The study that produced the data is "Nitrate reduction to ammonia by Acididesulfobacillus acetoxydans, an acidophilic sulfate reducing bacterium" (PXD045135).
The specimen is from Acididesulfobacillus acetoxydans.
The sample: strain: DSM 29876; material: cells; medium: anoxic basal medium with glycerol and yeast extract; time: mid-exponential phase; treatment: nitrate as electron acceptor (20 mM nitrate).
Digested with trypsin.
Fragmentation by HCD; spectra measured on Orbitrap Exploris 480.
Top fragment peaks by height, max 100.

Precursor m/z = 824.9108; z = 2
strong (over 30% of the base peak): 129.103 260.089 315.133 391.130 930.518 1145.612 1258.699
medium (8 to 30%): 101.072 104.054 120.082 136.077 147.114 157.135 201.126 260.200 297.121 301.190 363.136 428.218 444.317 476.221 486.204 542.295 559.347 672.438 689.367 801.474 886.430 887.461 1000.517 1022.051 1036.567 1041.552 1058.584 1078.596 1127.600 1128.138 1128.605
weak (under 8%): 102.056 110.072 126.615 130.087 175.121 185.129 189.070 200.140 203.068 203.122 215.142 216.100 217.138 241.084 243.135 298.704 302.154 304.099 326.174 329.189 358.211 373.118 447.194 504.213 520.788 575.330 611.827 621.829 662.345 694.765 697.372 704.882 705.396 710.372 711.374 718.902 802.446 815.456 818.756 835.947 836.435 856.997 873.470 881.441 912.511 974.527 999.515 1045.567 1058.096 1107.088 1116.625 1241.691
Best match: SDGMLSQEEIDALLK
Certainty: 99%
Close rivals: none in contention
Formula: C69H117N17O27S
Monoisotopic mass: 1647.8026 Da
Share of listed intensity explained: 60%
Bond coverage: 12 of 14
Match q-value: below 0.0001
Species: Acididesulfobacillus acetoxydans
Observed mass: 1647.807 Da
Residues whose order the peaks leave open: S1-D2, A12-L13
Fragment assignments:
| m/z | ion |
|---|---|
| 101.072 | imm Q |
| 102.056 | imm E |
| 104.054 | imm M |
| 129.103 | y1-H2O |
| 130.087 | y1-NH3 |
| 147.114 | y1 |
| 157.135 | int(AL-CO) |
| 185.129 | int(AL) |
| 189.070 | int(GM) |
| 201.126 | int(LS) |
| 203.068 | b2 |
| 215.142 | int(EI-CO) |
| 216.100 | int(SQ) |
| 243.135 | int(EI) |
| 260.089 | b3 |
| 260.200 | y2 |
| 302.154 | int(GML) |
| 304.099 | int(DGM) |
| 363.136 | a4 |
| 373.118 | b4-H2O |
| 391.130 | b4 |
| 444.317 | y4 |
| 476.221 | a5 |
| 486.204 | b5-H2O |
| 504.213 | b5 |
| 520.788 | y9-H2O(2+) |
| 559.347 | y5 |
| 672.438 | y6 |
| 801.474 | y7 |
| 912.511 | y8-H2O |
| 930.518 | y8 |
| 1041.552 | y9-NH3 |
| 1058.584 | y9 |
| 1127.600 | y10-H2O |
| 1128.605 | y10-NH3 |
| 1145.612 | y10 |
| 1241.691 | y11-NH3 |
| 1258.699 | y11 |